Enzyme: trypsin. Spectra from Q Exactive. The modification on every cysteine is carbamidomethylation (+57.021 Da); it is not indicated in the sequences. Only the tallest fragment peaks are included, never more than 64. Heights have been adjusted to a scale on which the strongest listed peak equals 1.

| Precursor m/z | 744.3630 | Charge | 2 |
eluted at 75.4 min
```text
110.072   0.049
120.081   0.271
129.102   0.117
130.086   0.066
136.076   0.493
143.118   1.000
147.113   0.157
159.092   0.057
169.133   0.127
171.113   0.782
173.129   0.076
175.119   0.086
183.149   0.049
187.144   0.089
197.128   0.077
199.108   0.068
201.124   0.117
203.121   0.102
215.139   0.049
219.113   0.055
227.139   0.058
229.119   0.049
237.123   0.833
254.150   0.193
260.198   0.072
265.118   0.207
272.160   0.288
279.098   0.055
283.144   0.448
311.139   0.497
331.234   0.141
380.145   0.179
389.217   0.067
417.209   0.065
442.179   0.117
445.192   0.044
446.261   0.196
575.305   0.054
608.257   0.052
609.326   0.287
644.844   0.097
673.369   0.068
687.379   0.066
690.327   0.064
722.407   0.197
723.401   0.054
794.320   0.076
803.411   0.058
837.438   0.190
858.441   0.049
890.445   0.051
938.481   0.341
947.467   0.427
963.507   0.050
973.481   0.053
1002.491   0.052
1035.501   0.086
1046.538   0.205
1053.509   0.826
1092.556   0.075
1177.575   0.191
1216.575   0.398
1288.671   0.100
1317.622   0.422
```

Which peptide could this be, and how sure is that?
AVTYDTDIYDALK (99%)

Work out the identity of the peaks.
- 147.11: y1
- 260.20: y2
- 331.23: y3
- 446.26: y4
- 609.33: y5
- 722.41: y6
- 837.44: y7
- 938.48: y8
- 1053.51: y9
- 1216.58: y10
- 1317.62: y11
- 171.11: b2
- 272.16: b3
- 129.10: y1-H2O
- 130.09: y1-NH3
- 1035.50: y9-H2O
- 254.15: b3-H2O
- 417.21: b4-H2O
- 143.12: a2
- 173.13: internal-VT-CO
- 201.12: internal-VT
- 229.12: internal-DI
- 237.12: internal-TY-CO
- 265.12: internal-TY
- 279.10: internal-YD
- 380.15: internal-TYD
- 445.19: internal-DTDI
- 136.08: immonium Y

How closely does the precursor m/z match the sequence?
Error -5.2 ppm vs. calculated m/z 744.3668.

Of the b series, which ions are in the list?
b2 and b3.